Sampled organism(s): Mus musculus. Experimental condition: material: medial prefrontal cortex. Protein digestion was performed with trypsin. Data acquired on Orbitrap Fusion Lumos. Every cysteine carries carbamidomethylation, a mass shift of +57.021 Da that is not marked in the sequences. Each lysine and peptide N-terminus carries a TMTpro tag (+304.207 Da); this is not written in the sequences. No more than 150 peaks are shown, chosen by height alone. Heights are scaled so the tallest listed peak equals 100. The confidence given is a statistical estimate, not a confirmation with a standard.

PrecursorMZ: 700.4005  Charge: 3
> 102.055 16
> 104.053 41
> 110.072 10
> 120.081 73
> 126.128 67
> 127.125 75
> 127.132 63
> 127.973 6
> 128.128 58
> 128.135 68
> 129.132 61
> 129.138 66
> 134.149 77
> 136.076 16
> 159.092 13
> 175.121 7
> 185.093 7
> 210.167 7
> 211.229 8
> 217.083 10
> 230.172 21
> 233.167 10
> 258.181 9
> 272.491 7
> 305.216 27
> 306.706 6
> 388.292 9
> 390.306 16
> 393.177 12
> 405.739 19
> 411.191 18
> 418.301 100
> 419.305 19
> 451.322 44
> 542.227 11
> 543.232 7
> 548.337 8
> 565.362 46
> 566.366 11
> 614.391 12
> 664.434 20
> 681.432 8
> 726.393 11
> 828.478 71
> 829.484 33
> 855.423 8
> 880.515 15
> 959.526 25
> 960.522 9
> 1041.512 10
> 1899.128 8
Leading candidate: IPPSEMFLSEVNK - secure, 99%
Modified residues: only the fixed ones
Mass error: +8.0 ppm
Bond coverage: 7 of 12
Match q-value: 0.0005
Peak assignments: 451.322 -> y1, 565.362 -> y2, 664.434 -> y3, 880.515 -> y5, 418.301 -> b1, 828.478 -> b5, 959.526 -> b6, 548.337 -> y2-NH3, 681.432 -> b4-H2O, 390.306 -> a1, 185.093 -> int PS, 217.083 -> int SE, 411.191 -> int PPSE, 542.227 -> int PPSEM, 102.055 -> immonium E, 104.053 -> immonium M, 120.081 -> immonium F, 305.216 -> tag ion, 126.128 -> reporter, 127.125 -> reporter, 127.132 -> reporter, 128.128 -> reporter, 128.135 -> reporter, 129.132 -> reporter, 129.138 -> reporter, 134.149 -> reporter, 419.305 -> b1 M+1, 543.232 -> int PPSEM M+1, 566.366 -> y2 M+1, 829.484 -> b5 M+1, 960.522 -> b6 M+1